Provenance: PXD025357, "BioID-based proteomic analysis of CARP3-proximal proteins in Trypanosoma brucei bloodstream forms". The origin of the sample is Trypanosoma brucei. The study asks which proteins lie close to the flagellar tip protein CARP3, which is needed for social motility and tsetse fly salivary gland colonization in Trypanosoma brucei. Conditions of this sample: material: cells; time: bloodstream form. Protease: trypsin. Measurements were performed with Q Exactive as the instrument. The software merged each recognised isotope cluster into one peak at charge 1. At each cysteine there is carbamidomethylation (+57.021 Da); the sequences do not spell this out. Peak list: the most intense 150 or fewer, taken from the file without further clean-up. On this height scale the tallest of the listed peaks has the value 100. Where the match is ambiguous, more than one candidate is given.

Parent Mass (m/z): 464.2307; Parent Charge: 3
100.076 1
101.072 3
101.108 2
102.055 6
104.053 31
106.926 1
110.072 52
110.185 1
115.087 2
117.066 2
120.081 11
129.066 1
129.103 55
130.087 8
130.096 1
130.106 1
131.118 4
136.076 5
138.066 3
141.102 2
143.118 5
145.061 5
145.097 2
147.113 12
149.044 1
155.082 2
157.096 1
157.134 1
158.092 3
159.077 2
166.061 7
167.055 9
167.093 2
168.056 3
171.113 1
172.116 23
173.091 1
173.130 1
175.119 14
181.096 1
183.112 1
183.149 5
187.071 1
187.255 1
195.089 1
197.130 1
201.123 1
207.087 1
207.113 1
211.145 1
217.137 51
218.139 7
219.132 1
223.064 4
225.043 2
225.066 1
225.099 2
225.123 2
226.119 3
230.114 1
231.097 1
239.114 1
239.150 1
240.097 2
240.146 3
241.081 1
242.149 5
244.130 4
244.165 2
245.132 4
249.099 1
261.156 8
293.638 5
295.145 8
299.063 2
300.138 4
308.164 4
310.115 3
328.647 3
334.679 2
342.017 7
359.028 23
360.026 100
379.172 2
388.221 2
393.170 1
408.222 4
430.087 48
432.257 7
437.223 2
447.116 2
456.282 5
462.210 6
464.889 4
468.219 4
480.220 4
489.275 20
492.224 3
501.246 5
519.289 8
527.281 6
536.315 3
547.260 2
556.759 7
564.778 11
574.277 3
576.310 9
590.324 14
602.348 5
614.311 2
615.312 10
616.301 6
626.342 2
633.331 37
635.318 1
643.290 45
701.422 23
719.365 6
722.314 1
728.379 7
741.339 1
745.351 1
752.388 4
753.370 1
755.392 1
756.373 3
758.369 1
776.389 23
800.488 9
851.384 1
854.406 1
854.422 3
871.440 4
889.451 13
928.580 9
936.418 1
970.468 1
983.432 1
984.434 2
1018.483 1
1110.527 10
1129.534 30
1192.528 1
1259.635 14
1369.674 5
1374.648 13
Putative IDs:
- MIQEHTDKFNK	0.99
Mods: none
Formula: C60H95N17O19S
Calculated mass: 1389.6711 Da
Precursor mass error: -0.6 ppm
Share of listed intensity explained: 37%
Measured neutral mass: 1389.670 Da
Peak annotations: {"101.072": "immonium Q", "101.108": "immonium K", "102.055": "immonium E", "104.053": "immonium M", "110.072": "immonium H", "120.081": "immonium F", "129.103": "y1-H2O", "130.087": "y1-NH3", "130.106": "y1-H2O M+1", "147.113": "y1", "217.137": "a2", "218.139": "a2 M+1", "244.130": "y2-NH3", "245.132": "b2", "261.156": "y2", "408.222": "y3", "519.289": "y4-NH3", "536.315": "y4", "556.759": "b9-H2O^2+", "564.778": "y9-H2O^2+", "633.331": "y5-H2O", "752.388": "y6", "871.440": "y7-H2O", "889.451": "y7", "1018.483": "y8", "1129.534": "y9-NH3", "1259.635": "y10"}